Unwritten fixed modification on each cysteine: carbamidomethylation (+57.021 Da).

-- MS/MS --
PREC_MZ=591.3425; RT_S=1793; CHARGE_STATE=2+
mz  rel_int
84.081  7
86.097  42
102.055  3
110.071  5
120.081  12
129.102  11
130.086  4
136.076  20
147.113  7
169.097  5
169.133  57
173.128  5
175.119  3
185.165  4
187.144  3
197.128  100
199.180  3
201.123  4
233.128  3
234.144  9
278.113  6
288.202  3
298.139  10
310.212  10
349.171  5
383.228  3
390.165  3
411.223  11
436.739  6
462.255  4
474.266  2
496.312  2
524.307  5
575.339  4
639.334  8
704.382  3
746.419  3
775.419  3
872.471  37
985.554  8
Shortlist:
1. PVIPAELLDSK (firm)
Chemical formula: C54H92N12O17
Calculated monoisotopic mass: 1180.6703 Da
Error: +0.1 ppm
Explained intensity: 81%
Bond coverage: 9 of 10
Source protein: S-adenosylmethionine synthase (metK, A3DHM4)
Position in protein: 221-231
Taxon: Acetivibrio thermocellus
Neutral mass: 1180.670 Da
Order not fixed by the main ion series: P1-V2
Peak identities: 147.113 -> y1, 234.144 -> y2, 349.171 -> y3, 462.255 -> y4, 575.339 -> y5, 704.382 -> y6, 775.419 -> y7, 872.471 -> y8, 436.739 -> y8^2, 985.554 -> y9, 197.128 -> b2, 310.212 -> b3, 129.102 -> y1-H2O, 130.086 -> y1-NH3, 169.133 -> a2, 169.097 -> int. PA, 298.139 -> int. PAE, 411.223 -> int. IPAE, 524.307 -> int. PAELL, 639.334 -> int. PAELLD, 84.081 -> imm K-NH3, 86.097 -> imm L/I, 102.055 -> imm E

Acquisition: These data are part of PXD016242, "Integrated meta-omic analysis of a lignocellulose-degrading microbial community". Digest: trypsin. MS2 spectra: HCD, acquired on Q Exactive.